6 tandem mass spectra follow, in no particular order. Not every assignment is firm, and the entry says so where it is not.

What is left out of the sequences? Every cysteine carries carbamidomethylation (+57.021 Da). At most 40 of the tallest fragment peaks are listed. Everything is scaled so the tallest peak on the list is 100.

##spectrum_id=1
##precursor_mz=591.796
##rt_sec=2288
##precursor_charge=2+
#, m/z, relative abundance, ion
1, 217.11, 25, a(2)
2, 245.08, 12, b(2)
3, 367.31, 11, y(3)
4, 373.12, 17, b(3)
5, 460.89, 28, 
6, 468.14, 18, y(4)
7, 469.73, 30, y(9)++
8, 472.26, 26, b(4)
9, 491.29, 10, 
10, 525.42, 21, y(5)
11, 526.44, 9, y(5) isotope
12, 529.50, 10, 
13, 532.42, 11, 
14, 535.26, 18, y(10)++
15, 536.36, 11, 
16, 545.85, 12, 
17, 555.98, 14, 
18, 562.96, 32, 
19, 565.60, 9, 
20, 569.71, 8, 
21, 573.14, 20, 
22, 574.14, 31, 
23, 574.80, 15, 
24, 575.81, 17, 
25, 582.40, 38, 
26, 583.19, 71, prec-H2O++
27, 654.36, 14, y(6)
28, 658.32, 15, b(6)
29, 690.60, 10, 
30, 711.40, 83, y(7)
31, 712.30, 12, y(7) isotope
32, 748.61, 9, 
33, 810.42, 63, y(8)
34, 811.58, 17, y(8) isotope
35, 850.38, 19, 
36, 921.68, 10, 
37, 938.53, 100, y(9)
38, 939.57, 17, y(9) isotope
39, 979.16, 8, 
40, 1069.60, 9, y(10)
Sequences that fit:
- IMQVGEGTYGK: high, 99%
Formula: C51H83N13O17S
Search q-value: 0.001
Measured neutral mass: 1181.577 Da

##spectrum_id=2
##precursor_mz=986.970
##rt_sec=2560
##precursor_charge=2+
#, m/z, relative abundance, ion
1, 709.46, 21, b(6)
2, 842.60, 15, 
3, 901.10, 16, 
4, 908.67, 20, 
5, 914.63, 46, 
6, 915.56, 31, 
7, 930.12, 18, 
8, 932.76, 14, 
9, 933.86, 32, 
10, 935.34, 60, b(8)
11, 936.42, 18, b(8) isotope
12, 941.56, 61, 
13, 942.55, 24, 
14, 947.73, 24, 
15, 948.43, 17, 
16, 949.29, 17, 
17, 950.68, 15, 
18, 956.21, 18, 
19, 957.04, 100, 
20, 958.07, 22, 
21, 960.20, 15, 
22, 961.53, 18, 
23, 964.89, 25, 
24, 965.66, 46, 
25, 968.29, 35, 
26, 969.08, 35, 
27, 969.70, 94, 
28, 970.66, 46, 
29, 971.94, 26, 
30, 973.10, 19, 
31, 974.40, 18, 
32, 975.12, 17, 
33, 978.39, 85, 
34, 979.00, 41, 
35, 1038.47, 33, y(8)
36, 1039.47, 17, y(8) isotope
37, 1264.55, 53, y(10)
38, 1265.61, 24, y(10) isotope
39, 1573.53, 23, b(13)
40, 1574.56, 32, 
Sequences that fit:
- WATHGRPEQVNCHPQR: low, 60%
- something else: low, 40%
Measured neutral mass: 1971.925 Da

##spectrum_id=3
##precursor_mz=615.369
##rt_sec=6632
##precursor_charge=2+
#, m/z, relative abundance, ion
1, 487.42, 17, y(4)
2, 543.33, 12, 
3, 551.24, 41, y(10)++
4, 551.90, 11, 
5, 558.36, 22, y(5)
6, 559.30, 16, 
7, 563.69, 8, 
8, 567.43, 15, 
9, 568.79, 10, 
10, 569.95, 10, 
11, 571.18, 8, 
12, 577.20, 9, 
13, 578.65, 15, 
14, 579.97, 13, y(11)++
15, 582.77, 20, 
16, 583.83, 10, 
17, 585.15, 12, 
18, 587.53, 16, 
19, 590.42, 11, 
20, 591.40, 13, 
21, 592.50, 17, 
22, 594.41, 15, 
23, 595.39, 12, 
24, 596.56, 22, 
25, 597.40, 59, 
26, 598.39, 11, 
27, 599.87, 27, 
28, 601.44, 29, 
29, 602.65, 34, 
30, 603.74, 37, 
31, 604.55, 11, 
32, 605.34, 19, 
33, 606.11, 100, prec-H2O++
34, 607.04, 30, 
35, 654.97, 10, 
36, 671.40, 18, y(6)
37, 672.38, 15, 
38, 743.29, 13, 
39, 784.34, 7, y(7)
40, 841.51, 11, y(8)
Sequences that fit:
- AGPYGILANILK: high, 99%
Formula: C58H96N14O15
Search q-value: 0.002
Measured neutral mass: 1228.723 Da

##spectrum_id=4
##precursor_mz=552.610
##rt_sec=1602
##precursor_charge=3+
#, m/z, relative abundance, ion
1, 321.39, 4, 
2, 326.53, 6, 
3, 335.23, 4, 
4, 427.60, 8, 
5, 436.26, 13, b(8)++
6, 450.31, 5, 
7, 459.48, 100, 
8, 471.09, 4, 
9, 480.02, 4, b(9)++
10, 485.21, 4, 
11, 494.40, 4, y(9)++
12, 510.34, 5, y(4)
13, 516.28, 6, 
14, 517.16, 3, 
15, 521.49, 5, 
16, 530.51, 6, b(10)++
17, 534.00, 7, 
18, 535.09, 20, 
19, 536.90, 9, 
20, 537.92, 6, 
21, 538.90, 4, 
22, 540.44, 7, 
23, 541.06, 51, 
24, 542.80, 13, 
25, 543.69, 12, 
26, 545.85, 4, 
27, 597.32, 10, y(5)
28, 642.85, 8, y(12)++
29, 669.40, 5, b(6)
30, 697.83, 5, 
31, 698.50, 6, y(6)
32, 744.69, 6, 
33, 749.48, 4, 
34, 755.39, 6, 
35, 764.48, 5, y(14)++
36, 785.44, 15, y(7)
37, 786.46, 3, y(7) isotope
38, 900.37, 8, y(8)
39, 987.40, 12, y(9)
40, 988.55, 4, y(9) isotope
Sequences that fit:
- KKDPSISDSTSYAEK: high, 99%
Formula: C70H114N18O28
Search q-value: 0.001
Measured neutral mass: 1654.808 Da

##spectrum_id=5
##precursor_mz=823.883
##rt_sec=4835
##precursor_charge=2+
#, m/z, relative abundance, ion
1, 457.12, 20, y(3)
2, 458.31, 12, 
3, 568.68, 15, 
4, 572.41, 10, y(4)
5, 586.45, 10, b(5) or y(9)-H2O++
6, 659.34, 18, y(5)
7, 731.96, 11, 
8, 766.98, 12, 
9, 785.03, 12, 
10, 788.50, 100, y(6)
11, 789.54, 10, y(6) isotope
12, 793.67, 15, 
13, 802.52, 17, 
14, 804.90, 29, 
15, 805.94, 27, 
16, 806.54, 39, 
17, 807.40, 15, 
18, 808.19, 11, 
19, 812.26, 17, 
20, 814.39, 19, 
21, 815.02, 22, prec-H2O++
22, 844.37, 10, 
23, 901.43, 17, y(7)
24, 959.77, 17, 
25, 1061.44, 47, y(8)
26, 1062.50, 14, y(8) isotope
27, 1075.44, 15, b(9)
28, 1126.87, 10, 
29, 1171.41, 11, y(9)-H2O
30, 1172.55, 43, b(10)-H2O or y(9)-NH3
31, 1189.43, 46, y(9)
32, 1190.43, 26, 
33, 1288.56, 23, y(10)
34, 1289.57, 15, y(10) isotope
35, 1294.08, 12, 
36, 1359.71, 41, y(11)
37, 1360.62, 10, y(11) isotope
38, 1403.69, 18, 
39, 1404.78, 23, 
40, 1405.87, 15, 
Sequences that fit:
- WTAVQCLESDYFK: high, 99%
Formula: C75H107N17O23S
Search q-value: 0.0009
Measured neutral mass: 1645.751 Da

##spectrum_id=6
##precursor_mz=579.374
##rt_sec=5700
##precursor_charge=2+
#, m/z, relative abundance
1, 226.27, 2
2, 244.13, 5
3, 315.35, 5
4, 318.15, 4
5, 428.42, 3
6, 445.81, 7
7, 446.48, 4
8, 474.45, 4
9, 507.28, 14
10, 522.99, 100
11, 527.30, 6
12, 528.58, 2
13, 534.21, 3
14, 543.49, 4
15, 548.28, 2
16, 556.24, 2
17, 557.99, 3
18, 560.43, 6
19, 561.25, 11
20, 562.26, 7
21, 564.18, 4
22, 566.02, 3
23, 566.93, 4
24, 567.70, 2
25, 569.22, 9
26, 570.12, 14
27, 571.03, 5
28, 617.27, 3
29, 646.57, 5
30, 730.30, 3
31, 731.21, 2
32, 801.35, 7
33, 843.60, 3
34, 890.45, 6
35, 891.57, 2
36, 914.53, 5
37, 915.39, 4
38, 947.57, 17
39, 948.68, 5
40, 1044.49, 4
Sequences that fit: no reliable match
Measured neutral mass: 1156.733 Da

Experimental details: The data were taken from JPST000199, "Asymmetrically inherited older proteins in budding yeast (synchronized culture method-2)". Material from Saccharomyces cerevisiae was analysed. The study seeks yeast proteins whose older copies are preferentially retained by mother cells at division, which may contribute to replicative aging. Virgin G1 cells were grown through one synchronized cycle while newly synthesized proteins were labelled with stable-isotope amino acids; mother and daughter cells were then separated and their proteomes analysed in three datasets, each fractionated. Virgin G1 cells cell-surface biotinylated, one synchronized cycle with stable-isotope amino acid labelling of new proteins; mothers and daughters separated; proteins fractionated (24 fractions) and analysed by LC-MS/MS on LTQ Orbitrap. Peptides were produced with trypsin as the protease. Measurements were performed with LTQ Orbitrap as the instrument. Fragment tolerance: 0.5 m/z.